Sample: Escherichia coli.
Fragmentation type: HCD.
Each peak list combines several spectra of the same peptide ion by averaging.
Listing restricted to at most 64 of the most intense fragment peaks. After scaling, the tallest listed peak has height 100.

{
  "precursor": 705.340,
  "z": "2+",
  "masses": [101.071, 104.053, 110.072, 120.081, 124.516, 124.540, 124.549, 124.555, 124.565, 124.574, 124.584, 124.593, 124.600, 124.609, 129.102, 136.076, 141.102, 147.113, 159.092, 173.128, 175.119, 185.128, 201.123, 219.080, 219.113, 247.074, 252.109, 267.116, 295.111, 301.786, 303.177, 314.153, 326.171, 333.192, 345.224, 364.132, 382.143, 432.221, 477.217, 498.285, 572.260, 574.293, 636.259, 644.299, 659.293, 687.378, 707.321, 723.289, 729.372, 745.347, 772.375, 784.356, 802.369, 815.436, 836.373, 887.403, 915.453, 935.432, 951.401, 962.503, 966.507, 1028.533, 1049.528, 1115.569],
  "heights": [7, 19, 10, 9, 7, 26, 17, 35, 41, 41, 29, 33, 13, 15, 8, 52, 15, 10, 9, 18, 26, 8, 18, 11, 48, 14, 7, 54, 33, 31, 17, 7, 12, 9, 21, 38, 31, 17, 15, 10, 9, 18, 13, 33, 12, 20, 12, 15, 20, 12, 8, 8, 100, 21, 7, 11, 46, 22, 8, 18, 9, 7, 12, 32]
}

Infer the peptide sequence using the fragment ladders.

The neutral mass calculated from the precursor m/z 705.340 and charge 2+ is 1408.665 Da.

y ladder from the C-terminus, baseline water + proton = 19.018:
y1 175.119: +156.101 = R
y2 303.177: +128.058 = Q
y3 432.221: +129.044 = E
y5 644.299: +212.078 = a gap that could be D + P
y6 745.347: +101.048 = T
y7 802.369: +57.022 = G
y8 915.453: +113.084 = L/I
y9 1028.533: +113.080 = L/I
y10 1115.569: +87.036 = S
Intact peptide (MH+) less the final y ion: 294.10 = a gap that could be F + M(+15.99), or M + Y

Stepping through the b ions from the N-terminus, beginning from a proton (1.007):
b2 295.111: +294.104 = a gap that could be F + M(+15.99), or M + Y
b3 382.143: +87.032 = S

Sequence with mass gaps: (294.104 Da)SLLGT(212.078 Da)EQR. Any L could be I.

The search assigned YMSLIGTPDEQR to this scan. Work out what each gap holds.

294.104 = YM (calculated 294.104)
212.078 = PD (calculated 212.080)
Total: 1408.666 Da calculated, 1408.665 Da from the precursor.

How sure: confident
What each peak is: 802.369 y7, 267.116 a2, 136.076 Y immonium, 915.453 y8, 364.132 b3-H2O, 644.299 y5, 295.111 b2, 1115.569 y10, 382.143 b3, 175.119 y1, 104.053 M immonium, 201.123 int. SL, 173.128 int. SL-CO, 432.221 y3, 303.177 y2, 477.217 b4-H2O, 745.347 y6, 219.080 int. MS, 784.356 y7-H2O, 101.071 Q immonium, 1028.533 y9